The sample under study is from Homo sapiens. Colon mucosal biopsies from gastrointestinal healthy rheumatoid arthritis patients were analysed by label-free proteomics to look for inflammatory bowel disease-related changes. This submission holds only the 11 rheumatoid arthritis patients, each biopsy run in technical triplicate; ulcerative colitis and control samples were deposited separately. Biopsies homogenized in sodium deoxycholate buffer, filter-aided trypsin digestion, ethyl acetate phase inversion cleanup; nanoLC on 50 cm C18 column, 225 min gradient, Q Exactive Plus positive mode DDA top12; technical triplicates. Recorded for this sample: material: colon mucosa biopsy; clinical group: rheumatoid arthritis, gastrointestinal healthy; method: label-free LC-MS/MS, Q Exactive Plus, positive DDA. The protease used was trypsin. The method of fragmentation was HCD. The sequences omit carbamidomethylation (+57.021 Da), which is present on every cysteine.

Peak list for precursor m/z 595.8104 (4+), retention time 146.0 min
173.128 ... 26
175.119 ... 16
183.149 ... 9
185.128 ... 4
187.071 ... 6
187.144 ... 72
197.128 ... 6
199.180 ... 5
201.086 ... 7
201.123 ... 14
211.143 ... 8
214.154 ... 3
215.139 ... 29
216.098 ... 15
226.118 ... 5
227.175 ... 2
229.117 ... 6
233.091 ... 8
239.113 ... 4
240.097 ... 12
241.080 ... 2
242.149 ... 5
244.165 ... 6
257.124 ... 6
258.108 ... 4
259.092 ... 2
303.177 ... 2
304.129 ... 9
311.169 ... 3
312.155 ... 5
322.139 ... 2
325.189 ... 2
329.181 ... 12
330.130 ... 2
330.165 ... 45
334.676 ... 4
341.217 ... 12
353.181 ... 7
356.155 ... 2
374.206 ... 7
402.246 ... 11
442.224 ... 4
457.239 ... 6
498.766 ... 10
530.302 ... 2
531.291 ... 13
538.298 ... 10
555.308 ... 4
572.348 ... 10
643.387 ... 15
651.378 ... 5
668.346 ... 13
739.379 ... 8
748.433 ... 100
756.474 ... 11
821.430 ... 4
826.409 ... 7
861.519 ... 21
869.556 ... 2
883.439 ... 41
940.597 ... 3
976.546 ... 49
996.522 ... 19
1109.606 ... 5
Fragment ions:
175.119 y(1)
303.177 y(2)
402.246 y(3)
531.291 y(4)
668.346 y(5)
334.676 y(5)^2+
739.379 y(6)
826.409 y(7)
883.439 y(8)
442.224 y(8)^2+
996.522 y(9)
498.766 y(9)^2+
1109.606 y(10)
555.308 y(10)^2+
201.123 b(2)
329.181 b(3)
457.239 b(4)
821.430 b(15)^2+
311.169 b(3)-H2O
312.155 b(3)-NH3
173.128 a(2)
216.098 internal GSA
330.130 internal AEE
330.165 internal SQ[Deamidated]L
Best candidate: SLQQLAEERSQ[Deamidated]LLGSAHEVQR
Reliability: very likely
Other possibilities: SLQQLAEERSQLLGSAHEVQR isolated at M+1 (long shot); SLQQ[Deamidated]LAEERSQLLGSAHEVQR (long shot)
Mods: deamidation on Q11
Formula: C99H166N32O36
Monoisotopic mass: 2379.2143 Da
Share of listed intensity explained: 38%
Source protein: Spectrin alpha chain, non-erythrocytic 1 (SPTAN1, Q13813)
Residues: 1217-1237
Taxon: Homo sapiens
Measured neutral mass: 2379.212 Da